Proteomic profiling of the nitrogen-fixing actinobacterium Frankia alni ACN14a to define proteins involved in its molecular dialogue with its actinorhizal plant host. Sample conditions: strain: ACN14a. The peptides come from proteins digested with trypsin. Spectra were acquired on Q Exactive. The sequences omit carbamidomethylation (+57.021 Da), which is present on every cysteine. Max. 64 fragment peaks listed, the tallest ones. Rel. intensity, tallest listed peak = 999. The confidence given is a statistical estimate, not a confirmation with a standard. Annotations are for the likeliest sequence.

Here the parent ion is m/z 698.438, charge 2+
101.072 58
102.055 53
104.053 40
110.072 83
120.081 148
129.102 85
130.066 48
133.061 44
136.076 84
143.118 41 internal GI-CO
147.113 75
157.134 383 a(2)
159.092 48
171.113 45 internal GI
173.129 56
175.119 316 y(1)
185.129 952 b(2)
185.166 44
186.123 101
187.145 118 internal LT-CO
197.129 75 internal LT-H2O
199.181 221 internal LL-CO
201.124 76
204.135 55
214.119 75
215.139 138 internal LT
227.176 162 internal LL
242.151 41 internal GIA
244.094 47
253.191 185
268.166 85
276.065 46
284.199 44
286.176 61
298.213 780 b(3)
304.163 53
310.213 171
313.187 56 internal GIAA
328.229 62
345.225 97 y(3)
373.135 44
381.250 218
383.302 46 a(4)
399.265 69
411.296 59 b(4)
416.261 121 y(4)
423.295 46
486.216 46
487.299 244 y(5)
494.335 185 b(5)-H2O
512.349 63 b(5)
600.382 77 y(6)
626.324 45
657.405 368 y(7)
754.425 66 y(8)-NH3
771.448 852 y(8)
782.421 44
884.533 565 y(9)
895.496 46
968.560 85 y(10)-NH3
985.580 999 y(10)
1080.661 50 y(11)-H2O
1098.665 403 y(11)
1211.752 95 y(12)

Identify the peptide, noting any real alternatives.
* ALLLTINGIAAGLR | very strong, 99%